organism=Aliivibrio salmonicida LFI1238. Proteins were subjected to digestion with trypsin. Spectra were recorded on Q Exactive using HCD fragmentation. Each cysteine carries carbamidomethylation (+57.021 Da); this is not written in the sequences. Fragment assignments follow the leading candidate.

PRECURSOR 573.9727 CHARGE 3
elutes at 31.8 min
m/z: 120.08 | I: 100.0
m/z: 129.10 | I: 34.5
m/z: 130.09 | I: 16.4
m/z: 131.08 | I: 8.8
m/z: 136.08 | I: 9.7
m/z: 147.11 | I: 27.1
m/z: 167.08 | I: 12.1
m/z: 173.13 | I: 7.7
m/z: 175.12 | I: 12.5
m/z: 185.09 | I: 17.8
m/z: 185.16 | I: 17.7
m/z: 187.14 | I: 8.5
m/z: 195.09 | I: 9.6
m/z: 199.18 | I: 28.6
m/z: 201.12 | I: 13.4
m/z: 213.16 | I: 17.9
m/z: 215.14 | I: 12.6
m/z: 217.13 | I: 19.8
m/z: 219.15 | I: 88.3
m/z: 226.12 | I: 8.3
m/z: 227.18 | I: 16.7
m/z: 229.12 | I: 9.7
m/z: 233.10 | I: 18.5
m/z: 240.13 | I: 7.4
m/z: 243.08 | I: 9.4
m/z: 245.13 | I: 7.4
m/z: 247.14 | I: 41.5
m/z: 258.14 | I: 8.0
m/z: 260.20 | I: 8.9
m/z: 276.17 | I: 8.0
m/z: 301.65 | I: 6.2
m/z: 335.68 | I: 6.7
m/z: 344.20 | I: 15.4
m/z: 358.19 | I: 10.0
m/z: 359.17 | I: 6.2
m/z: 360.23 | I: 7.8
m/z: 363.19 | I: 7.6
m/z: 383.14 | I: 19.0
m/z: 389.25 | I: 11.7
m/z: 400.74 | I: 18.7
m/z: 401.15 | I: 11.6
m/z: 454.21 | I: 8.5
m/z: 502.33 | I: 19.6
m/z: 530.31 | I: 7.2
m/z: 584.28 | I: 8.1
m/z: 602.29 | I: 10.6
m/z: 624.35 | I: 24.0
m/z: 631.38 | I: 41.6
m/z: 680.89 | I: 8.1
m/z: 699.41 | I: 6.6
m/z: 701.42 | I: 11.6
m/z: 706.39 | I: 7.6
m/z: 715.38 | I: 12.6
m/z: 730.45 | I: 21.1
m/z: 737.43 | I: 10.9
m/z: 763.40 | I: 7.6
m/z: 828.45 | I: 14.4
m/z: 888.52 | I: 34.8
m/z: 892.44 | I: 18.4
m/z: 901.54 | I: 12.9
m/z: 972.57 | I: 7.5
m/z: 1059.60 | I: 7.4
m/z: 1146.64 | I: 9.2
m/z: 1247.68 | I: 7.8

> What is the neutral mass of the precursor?
That works out to 1718.896 Da: (m/z − 1.00728) × 3.

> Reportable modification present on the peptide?
Yes. The peptide carries the following: oxidation on M10.

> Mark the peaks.
147.11 (y1) | 260.20 (y2) | 187.14 (y3++) | 763.40 (y6) | 892.44 (y7) | 245.13 (b2) | 359.17 (b3) | 602.29 (b5) | 301.65 (b5++) | 715.38 (b6) | 358.19 (b6++) | 129.10 (y1-H2O) | 130.09 (y1-NH3) | 699.41 (y6-CH4SO) | 828.45 (y7-CH4SO) | 584.28 (b5-H2O) | 217.13 (a2) | 120.08 (imm(F))

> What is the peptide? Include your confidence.
1. PFNKDIIEEM[+15.9949]NLLK, probability 99%
Likely also present: FVLLTSSATVKPLSEK, charge 3, m/z 574.00; its peaks: 247.14 (b2) | 360.23 (b3) | 363.19 (y3) | 701.42 (y6) | 901.54 (y8) | 972.57 (y9) | 1059.60 (y10) | 1146.64 (y11) | 1247.68 (y12)